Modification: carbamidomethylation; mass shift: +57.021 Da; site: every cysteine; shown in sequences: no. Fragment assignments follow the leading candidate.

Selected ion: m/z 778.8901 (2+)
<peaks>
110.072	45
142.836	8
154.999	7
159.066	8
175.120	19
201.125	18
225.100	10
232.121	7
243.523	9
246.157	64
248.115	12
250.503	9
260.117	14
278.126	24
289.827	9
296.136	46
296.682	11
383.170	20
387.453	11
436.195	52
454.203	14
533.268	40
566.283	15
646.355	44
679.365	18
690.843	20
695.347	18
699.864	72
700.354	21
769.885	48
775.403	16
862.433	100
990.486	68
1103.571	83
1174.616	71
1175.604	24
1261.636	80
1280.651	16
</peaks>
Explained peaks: 175.120 y1 +R, 246.157 y2 +A, 533.268 y5 +SAE, 646.355 y6 +L, 775.403 y7 +E, 862.433 y8 +S, 990.486 y9 +Q, 1103.571 y10 +L, 1174.616 y11 +A, 1261.636 y12 +S, 699.864 y13^2+ +H, 296.136 b3 +ASH, 383.170 b4 +S, 454.203 b5 +A, 695.347 b7 +LQ, 690.843 y13-18^2+, 278.126 b3-18, 436.195 b5-18, 769.885 precursor-18^2+, 201.125 int(LS), 225.100 int(SH), 110.072 imm H
Leading candidate: ASHSALQSELSAEAR, probability 0.99
Protein: Protein tyrosine phosphatase domain-containing protein 1 (PTPDC1, A2A3K4) | Organism: Homo sapiens | Observed mass: 1555.766 Da | Order not shown by the fragments: A1-S2, S11-E13

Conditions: The sample was prepared from Homo sapiens. The technique used to fragment the peptides was HCD.